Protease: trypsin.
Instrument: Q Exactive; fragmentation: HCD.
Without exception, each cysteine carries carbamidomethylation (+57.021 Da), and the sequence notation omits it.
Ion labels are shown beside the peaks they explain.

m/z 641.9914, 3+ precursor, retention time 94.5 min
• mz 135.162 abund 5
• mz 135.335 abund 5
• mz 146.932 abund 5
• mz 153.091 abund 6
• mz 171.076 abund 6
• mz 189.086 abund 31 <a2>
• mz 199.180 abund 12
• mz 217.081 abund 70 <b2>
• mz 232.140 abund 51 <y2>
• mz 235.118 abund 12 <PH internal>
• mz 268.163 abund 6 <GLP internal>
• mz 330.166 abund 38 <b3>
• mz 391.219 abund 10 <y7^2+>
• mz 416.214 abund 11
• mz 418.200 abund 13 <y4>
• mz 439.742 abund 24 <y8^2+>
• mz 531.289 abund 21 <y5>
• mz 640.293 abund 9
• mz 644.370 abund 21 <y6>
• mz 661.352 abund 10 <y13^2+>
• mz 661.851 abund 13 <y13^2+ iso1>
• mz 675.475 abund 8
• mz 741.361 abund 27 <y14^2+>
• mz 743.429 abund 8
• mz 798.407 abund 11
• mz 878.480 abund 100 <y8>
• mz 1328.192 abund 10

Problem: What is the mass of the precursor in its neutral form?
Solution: Applying (m/z − 1.00728) × 3 yields 1922.952 Da.

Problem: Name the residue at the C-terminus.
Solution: Arginine, written R.

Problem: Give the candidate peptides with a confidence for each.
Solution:
- SELLCGTDGLPHLIADGR, 99%

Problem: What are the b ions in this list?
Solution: b2 and b3.

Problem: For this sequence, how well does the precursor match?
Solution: The calculated m/z is 641.9913, so the error is +0.2 ppm.

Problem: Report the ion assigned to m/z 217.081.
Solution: mz=217.081; ion=b2; description=the first 2 residues (SE), charge 1+